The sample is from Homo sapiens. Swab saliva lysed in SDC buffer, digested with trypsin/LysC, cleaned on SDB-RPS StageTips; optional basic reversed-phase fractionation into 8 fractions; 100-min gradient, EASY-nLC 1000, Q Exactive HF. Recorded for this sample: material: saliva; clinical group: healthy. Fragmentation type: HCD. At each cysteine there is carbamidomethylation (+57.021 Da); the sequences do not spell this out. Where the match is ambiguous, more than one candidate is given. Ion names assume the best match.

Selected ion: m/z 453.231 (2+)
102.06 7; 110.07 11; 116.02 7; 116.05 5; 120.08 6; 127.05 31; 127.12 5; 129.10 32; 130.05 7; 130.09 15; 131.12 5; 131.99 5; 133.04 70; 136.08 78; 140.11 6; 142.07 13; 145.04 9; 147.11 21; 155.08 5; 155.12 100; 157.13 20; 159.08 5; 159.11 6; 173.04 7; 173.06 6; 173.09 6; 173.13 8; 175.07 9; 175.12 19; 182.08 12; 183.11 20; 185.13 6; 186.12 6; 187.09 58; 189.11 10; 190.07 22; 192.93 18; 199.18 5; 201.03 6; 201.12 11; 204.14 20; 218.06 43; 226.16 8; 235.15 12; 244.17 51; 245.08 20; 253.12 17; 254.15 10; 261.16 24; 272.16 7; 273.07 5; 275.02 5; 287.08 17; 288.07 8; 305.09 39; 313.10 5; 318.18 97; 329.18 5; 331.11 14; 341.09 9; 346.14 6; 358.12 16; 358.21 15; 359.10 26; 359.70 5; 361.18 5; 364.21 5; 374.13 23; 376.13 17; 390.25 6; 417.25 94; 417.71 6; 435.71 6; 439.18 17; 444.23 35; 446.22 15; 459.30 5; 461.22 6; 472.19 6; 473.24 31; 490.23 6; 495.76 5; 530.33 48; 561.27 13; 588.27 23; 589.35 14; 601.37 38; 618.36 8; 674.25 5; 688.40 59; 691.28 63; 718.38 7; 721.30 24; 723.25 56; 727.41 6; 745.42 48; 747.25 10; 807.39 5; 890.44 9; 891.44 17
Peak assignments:
mz,ion
147.11,y1
204.14,y2
261.16,y3
318.18,y4
417.25,y5
530.33,y6
601.37,y7
688.40,y8
745.42,y9
218.06,b2
305.09,b3
376.13,b4
129.10,y1-H2O
130.09,y1-NH3
186.12,y2-H2O
727.41,y9-H2O
364.21,y9-H2O++
287.08,b3-H2O
358.12,b4-H2O
133.04,a1
190.07,a2
444.23,p-H2O++
254.15,internal SAI-H2O
272.16,internal SAI
329.18,internal GSAI
First choice: CGSAIVGGGK - 0.99
PTMs: only the fixed ones; Formula: C36H64N12O13S; Intensity explained: 41%; Taxon: Homo sapiens; Observed mass: 904.447 Da
Likely interfering peptide: ALCAEADR [z=2] - y1 175.12, b2 185.13, y3 361.18, y4 490.23, y5 561.27, y6 721.30